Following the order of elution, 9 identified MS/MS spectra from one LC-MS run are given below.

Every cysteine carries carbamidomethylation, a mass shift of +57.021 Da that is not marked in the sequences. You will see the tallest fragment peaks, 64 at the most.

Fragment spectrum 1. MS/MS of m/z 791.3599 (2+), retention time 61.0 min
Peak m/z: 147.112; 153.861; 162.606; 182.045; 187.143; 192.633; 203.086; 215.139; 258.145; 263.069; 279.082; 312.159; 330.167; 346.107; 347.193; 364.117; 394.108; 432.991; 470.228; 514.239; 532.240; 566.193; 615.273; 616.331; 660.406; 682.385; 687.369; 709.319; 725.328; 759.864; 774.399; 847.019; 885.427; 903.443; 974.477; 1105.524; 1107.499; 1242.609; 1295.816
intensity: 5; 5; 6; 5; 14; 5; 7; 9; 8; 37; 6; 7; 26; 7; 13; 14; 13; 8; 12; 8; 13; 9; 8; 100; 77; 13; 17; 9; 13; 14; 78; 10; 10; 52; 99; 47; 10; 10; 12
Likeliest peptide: ITDM[+15.9949]MAESAPTAAEK
Confidence in the match: probable, 95%
Competing matches: -
Calculated mass: 1580.7062 Da; Source protein: Flagellar motor switch protein FliG C-terminal domain-containing protein (B9G79_14110, A0A1Z3NB04); Taxon: Bdellovibrio bacteriovorus
Fragment annotation: 147.11 y1; 187.14 a2; 203.09 int. MA; 215.14 b2; 258.15 y2-H2O; 263.07 int. DM[+15.9949]; 279.08 int. M[+15.9949]M; 312.16 b3-H2O; 330.17 b3; 346.11 int. TDM[+15.9949]-H2O; 347.19 y3; 364.12 int. TDM[+15.9949]; 394.11 int. DM[+15.9949]M; 470.23 int. PTAAE; 616.33 y6; 687.37 y7; 774.40 y8; 885.43 y9-H2O; 903.44 y9; 974.48 y10; 1105.52 y11

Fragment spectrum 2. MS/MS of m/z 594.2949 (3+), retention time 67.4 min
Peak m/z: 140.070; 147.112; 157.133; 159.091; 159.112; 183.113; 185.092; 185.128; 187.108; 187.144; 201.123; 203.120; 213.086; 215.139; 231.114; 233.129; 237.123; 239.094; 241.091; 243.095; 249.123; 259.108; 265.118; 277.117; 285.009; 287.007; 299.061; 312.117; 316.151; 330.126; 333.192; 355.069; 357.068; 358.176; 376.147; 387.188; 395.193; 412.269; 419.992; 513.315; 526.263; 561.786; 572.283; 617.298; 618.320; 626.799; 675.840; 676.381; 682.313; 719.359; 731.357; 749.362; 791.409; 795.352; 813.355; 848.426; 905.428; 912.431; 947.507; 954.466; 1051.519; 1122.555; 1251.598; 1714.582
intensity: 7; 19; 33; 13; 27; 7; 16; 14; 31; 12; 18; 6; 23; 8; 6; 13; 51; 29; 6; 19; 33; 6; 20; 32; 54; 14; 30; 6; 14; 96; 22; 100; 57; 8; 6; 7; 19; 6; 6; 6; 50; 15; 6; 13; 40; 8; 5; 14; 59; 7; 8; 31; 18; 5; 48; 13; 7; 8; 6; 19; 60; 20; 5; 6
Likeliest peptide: ETISVEAPYDYTHKK
Confidence in the match: secure, 99%
Competing matches: -
Calculated mass: 1779.8679 Da; Source protein: Elongation factor G 2 (fusA2, Q6MP77); Taxon: Bdellovibrio bacteriovorus
Fragment annotation: 147.11 y1; 213.09 b2-H2O; 316.15 int. SVE; 387.19 int. SVEA; 412.27 y3; 513.32 y4; 526.26 y8 2+; 561.79 y9 2+; 617.30 y10-H2O 2+; 675.84 y11 2+; 676.38 y5; 719.36 y12 2+; 791.41 y6; 954.47 y7; 1051.52 y8; 1122.56 y9; 1251.60 y10

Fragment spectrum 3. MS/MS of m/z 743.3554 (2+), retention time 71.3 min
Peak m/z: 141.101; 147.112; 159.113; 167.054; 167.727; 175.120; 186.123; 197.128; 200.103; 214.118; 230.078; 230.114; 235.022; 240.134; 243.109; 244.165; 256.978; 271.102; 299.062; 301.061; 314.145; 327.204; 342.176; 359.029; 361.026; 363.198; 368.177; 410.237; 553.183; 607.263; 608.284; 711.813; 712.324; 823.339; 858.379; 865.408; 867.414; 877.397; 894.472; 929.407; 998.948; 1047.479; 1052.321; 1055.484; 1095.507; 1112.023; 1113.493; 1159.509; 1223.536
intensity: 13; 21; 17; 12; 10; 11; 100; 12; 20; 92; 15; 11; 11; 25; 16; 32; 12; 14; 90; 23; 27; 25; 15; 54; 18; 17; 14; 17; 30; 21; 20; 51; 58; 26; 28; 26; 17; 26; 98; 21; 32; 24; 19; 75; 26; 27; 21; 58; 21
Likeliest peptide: NVITEASYTM[+15.9949]AGGR
Confidence in the match: probable, 90%
Competing matches: -
Calculated mass: 1484.6929 Da; Source protein: Uncharacterized protein (B9G79_17835, A0A1Z3NCY4); Taxon: Bdellovibrio bacteriovorus
Fragment annotation: 175.12 y1; 186.12 a2; 214.12 b2; 327.20 b3; 410.24 b4-H2O; 608.28 y6; 858.38 y8; 1095.51 y11-CH4SO; 1159.51 y11

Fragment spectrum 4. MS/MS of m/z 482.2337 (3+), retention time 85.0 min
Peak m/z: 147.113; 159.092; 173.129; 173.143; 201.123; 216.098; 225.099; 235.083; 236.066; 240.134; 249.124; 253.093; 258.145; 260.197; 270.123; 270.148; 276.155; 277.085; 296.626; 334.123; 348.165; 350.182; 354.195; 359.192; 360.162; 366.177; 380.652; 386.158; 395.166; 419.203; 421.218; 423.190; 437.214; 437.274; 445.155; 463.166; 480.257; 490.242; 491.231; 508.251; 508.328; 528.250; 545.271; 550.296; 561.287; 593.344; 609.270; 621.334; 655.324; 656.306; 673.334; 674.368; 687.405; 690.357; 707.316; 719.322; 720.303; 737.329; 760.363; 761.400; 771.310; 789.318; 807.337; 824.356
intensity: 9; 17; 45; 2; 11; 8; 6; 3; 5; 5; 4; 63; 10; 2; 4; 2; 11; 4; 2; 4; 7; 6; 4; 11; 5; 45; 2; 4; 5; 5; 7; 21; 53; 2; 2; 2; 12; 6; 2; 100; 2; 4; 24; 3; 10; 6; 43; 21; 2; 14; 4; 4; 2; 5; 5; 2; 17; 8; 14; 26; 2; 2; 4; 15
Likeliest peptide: DHLAALSQWM[+15.9949]EK
Confidence in the match: secure, 99%
Competing matches: -
Calculated mass: 1443.6816 Da
Fragment annotation: 147.11 y1; 159.09 immonium W; 173.13 int. LS-CO; 201.12 int. LS; 216.10 int. SQ; 225.10 a2; 235.08 b2-H2O; 253.09 b2; 258.15 y2-H2O; 276.16 y2; 277.09 int. M[+15.9949]E; 296.63 y4-NH3 2+; 334.12 int. WM[+15.9949]; 348.17 b3-H2O; 359.19 y3-CH4SO; 360.16 y5-H2O 2+; 366.18 b3; 419.20 b4-H2O; 423.19 y3; 437.21 b4; 445.16 int. WM[+15.9949]E-H2O; 463.17 int. WM[+15.9949]E; 480.26 a5; 490.24 b5-H2O; 508.25 b5; 545.27 y4-CH4SO; 593.34 a6; 609.27 y4; 621.33 b6; 673.33 y5-CH4SO; 690.36 b7-H2O; 719.32 y5-H2O; 720.30 y5-NH3; 737.33 y5; 760.36 y6-CH4SO; 807.34 y6-NH3; 824.36 y6

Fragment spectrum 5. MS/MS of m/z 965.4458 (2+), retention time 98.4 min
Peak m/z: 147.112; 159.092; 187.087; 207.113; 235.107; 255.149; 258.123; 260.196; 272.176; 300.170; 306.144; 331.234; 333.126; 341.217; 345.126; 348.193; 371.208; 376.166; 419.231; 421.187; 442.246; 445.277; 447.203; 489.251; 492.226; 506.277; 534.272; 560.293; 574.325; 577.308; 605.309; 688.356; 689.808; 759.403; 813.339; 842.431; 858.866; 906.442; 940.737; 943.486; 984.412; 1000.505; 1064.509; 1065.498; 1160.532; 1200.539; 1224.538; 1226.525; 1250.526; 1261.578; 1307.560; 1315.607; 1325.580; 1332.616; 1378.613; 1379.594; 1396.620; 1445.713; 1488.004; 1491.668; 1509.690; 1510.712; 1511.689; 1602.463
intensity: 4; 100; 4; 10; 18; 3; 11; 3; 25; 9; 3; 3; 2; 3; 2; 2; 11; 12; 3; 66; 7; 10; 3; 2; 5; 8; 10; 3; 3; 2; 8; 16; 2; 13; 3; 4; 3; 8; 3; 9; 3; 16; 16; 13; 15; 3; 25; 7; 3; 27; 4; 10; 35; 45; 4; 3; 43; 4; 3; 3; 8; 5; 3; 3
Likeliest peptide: YAWIATCGTM[+15.9949]ANENALK
Confidence in the match: secure, 99%
Competing matches: -
Calculated mass: 1928.8761 Da
Fragment annotation: 147.11 y1; 159.09 immonium W; 207.11 a2; 235.11 b2; 258.12 int. AW; 260.20 y2; 272.18 int. WI-CO; 300.17 int. WI; 331.23 y3; 333.13 int. ATC; 371.21 int. AWI; 421.19 b3; 442.25 int. AWIA; 445.28 y4; 506.28 a4; 534.27 b4; 574.33 y5; 605.31 b5; 688.36 y6; 689.81 y13-H2O 2+; 759.40 y7; 906.44 y8; 943.49 y9-CH4SO; 1000.51 y10-CH4SO; 1064.51 y10; 1160.53 y11-CH4SO; 1224.54 y11; 1261.58 y12-CH4SO; 1307.56 y12-H2O; 1325.58 y12; 1332.62 y13-CH4SO; 1378.61 y13-H2O; 1379.59 y13-NH3; 1396.62 y13; 1445.71 y14-CH4SO; 1509.69 y14

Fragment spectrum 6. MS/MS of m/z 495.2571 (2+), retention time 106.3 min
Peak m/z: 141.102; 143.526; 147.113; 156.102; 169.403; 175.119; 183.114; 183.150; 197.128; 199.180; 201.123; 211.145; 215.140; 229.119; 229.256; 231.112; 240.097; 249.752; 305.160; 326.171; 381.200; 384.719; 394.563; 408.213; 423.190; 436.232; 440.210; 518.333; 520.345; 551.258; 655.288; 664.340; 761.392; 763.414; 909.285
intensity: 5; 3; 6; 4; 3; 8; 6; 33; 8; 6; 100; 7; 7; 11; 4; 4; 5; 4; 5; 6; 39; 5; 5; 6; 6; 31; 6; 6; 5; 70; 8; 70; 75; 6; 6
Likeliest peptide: DIPLDNFR
Confidence in the match: secure, 99%
Competing matches: -
Calculated mass: 988.4978 Da; Source protein: Putative transporter (Bd0489, Q6MQH8); Taxon: Bdellovibrio bacteriovorus
Fragment annotation: 175.12 y1; 183.15 int. IP-CO; 201.12 a2; 211.15 int. IP; 229.12 b2; 305.16 y2-NH3; 326.17 b3; 381.20 y6 2+; 436.23 y3; 440.21 int. PLDN; 551.26 y4; 664.34 y5; 761.39 y6

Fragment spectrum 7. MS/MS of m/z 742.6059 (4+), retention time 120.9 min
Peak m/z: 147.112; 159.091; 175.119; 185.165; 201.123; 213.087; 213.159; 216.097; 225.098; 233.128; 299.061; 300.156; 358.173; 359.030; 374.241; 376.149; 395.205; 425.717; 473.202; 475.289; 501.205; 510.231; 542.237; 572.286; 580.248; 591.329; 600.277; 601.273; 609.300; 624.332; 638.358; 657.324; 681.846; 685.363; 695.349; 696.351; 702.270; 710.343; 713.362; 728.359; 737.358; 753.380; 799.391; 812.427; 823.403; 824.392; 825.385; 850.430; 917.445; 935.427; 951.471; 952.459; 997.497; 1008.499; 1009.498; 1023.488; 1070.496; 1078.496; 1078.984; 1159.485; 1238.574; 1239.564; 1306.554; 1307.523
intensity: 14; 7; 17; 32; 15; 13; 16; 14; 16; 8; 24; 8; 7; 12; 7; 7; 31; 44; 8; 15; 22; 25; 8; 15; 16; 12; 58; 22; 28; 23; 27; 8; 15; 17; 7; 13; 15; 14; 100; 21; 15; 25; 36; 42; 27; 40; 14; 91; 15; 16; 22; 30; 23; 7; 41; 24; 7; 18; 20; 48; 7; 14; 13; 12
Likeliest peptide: HSEFVLVPYGSHCTQLDFPDYTNLK
Confidence in the match: secure, 99%
Competing matches: -
Calculated mass: 2966.3909 Da
Fragment annotation: 147.11 y1; 225.10 b2; 374.24 y3; 376.15 int. PDY; 425.72 y7 2+; 475.29 y4; 501.21 b4; 542.24 int. PYGSH; 572.29 a5; 600.28 b5; 638.36 y5; 685.36 a6; 695.35 b6-H2O; 702.27 int. PYGSHC; 713.36 b6; 753.38 y6; 812.43 b7; 850.43 y7; 997.50 y8; 1078.50 y18 2+; 1238.57 b21-NH3 2+

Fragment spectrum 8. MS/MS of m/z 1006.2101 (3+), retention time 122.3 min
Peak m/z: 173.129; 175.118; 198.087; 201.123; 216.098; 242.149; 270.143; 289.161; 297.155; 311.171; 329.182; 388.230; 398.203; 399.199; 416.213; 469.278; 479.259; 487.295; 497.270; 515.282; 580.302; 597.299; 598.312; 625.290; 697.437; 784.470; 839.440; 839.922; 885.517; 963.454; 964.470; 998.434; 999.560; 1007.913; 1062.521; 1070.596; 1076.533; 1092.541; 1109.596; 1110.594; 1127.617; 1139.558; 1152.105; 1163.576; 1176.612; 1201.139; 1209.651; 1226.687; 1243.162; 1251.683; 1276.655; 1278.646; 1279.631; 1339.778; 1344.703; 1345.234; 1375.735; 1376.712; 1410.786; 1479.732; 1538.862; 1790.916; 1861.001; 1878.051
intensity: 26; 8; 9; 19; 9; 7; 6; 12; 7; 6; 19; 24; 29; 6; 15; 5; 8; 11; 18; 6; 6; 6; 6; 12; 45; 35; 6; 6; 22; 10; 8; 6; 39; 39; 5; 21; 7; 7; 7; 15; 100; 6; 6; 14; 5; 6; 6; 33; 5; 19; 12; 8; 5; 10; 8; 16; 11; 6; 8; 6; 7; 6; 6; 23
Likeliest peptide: SLQSVTVTDAHPEIQALVGANTSPLVVNR
Confidence in the match: secure, 99%
Competing matches: -
Calculated mass: 3015.5989 Da; Source protein: Aerobactin siderophore biosynthesis protein iucB (iucB, Q6MMQ1); Taxon: Bdellovibrio bacteriovorus
Fragment annotation: 173.13 a2; 175.12 y1; 198.09 int. QS-H2O; 201.12 b2; 216.10 int. QS; 242.15 int. LQ; 289.16 y2; 311.17 b3-H2O; 329.18 b3; 388.23 y3; 398.20 b4-H2O; 416.21 b4; 487.30 y4; 497.27 b5-H2O; 515.28 b5; 598.31 b6-H2O; 697.44 y6; 784.47 y7; 839.44 b16 2+; 885.52 y8; 999.56 y9; 1070.60 y10; 1109.60 y11-H2O; 1110.59 y11-NH3; 1127.62 y11; 1139.56 b11; 1201.14 y23 2+; 1209.65 y12-NH3; 1226.69 y12; 1243.16 y24-NH3 2+; 1251.68 y24 2+; 1339.78 y13; 1344.70 y26 2+; 1410.79 y14; 1538.86 y15; 1790.92 b17; 1861.00 y18-NH3; 1878.05 y18

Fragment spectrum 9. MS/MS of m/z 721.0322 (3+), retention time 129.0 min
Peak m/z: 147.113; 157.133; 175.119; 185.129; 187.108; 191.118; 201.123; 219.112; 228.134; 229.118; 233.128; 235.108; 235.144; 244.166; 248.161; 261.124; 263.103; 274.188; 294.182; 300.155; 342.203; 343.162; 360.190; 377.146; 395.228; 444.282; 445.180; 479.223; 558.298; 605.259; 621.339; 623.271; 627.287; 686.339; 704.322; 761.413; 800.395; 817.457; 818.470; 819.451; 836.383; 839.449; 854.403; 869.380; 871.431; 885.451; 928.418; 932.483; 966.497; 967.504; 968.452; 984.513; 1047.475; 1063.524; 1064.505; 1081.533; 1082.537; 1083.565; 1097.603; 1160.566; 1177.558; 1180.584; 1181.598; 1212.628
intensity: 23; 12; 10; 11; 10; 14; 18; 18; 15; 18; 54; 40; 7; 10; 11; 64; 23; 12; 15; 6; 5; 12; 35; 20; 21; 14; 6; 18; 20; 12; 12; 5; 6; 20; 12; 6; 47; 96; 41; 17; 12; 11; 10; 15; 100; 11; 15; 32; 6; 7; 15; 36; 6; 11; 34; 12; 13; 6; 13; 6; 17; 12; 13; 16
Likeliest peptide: FATSESVNLDLLANQYTFK
Confidence in the match: secure, 99%
Competing matches: -
Calculated mass: 2160.0739 Da; Source protein: LPS export ABC transporter periplasmic protein LptC (B9G79_14310, A0A1Z3NB48); Taxon: Bdellovibrio bacteriovorus
Fragment annotation: 147.11 y1; 191.12 a2; 219.11 b2; 294.18 y2; 342.20 int. LDL; 343.16 int. NLD; 395.23 y3; 558.30 y4; 605.26 b6-H2O; 623.27 b6; 686.34 y5; 704.32 b7-H2O; 761.41 y13-NH3 2+; 800.40 y6; 836.38 b8; 854.40 y7-NH3; 871.43 y7; 966.50 y8-H2O; 967.50 y8-NH3; 984.51 y8; 1047.48 b10-NH3; 1064.51 b10; 1097.60 y9; 1160.57 b11-NH3; 1177.56 b11; 1212.63 y10

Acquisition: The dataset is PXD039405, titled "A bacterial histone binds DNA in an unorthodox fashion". The digesting enzyme was trypsin. Acquired with HCD fragmentation.